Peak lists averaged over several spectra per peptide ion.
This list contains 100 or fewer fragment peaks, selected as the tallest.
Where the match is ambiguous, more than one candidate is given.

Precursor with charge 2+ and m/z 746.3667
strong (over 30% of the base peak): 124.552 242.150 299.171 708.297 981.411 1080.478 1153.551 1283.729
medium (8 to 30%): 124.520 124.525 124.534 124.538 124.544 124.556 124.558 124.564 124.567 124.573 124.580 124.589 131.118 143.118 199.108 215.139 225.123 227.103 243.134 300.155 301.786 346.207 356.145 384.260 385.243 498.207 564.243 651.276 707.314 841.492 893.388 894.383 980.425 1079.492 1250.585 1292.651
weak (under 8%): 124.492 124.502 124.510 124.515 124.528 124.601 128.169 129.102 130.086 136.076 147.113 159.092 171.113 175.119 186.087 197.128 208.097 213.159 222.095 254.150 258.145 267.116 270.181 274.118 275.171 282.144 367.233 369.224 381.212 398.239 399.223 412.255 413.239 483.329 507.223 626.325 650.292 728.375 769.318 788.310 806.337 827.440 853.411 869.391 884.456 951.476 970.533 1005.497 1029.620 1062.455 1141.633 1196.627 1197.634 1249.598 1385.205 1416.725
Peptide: LQGIVSWGSGC[Carboxymethyl]AQK [99%]
Modified residues: carboxymethylation on C11
Calculated mass: 1490.7188 Da
Order taken from the database: L1-Q2
What each peak is: 299.17 [b3]; 981.41 [y9]; 242.15 [b2]; 1080.48 [y10]; 708.30 [y7]; 1250.59 [y12]; 894.38 [y8]; 384.26 [a4]; 225.12 [b2-NH3]; 651.28 [y6]; 564.24 [y5]; 346.21 [y3]; 412.26 [b4]; 282.14 [b3-NH3]; 147.11 [y1]; 398.24 [int. QGIV]; 258.15 [y2-NH3]; 270.18 [int. GIV]; 129.10 [y1-H2O]; 507.22 [y4]; 130.09 [y1-NH3]; 275.17 [y2]; 159.09 [imm(W)]

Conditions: The sample was prepared from Escherichia coli. Dissociation method: HCD.